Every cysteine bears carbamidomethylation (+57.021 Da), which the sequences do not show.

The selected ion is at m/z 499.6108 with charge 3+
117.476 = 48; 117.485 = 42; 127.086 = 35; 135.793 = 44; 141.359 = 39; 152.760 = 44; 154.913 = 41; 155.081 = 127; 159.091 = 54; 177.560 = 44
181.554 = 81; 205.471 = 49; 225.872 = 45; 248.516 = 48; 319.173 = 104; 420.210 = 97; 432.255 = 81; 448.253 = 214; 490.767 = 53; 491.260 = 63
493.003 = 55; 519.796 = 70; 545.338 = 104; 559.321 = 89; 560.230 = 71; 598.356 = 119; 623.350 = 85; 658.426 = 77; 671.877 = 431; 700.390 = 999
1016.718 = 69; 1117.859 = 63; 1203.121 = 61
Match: PGPQTRSDLLLSGR (99%)
Theoretical neutral mass: 1495.8107 Da
Precursor error: -0.1 ppm
Neutral mass: 1495.811 Da
Labelled peaks: 700.390 -> y13++, 671.877 -> y12++, 448.253 -> y12+++, 155.081 -> b2, 545.338 -> y5, 319.173 -> y3, 420.210 -> b8++, 559.321 -> y10++, 623.350 -> y11++, 432.255 -> y4, 658.426 -> y6, 127.086 -> a2

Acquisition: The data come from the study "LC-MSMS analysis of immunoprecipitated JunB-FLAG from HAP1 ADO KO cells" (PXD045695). Sample from Homo sapiens. Conditions of this sample: strain: HAP1; material: cells; genotype: ADO knockout, transfected with JUNB-FLAG plasmid; health: chronic myelogenous leukemia derived cell line; treatment: non-targeting control siRNA; dose: 25 nM siRNA; medium: IMDM; extract: JUNB-FLAG immunoprecipitation (Flag-Trap), Arg-C digest. MS/MS on Orbitrap Eclipse, fragmentation by HCD.